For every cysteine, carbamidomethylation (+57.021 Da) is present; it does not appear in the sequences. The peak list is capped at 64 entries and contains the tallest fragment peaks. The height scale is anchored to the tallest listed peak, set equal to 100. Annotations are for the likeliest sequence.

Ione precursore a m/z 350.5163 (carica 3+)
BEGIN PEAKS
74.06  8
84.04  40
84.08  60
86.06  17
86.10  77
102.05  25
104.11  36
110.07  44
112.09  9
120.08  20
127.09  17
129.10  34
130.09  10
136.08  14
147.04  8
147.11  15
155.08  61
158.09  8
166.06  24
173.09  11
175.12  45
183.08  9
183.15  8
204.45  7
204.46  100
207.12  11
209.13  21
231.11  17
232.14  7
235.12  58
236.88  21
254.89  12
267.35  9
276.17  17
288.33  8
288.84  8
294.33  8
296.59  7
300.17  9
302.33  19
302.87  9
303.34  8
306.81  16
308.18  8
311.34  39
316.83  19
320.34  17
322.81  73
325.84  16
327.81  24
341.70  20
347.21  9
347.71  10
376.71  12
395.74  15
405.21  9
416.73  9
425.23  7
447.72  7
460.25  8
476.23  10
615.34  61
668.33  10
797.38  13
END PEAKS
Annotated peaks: 74.06: imm. T, 84.04: imm. E-H2O, 86.10: imm. L/I, 102.05: a1, 110.07: imm. H, 112.09: imm. R-NH3, 158.09: y1-NH3, 173.09: a2, 175.12: y1, 183.08: b2-H2O, 276.17: y2, 308.18: y5++, 376.71: y6++, 405.21: y3, 425.23: y7++, 615.34: y5
Best hit: EAPHPIETR
Confidence: 99%
Also possible: nothing close
PTMs: none; Molecular formula: C45H72N14O15; Calculated mass: 1048.5302 Da; Mass error: -2.9 ppm; Bond coverage: 6 of 8

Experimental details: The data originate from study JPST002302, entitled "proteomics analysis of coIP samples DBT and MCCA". This one is from Mus musculus. The sample: treatment: anti-MCCA antibody pull-down. Digestion: trypsin. Measured on Q Exactive (HCD).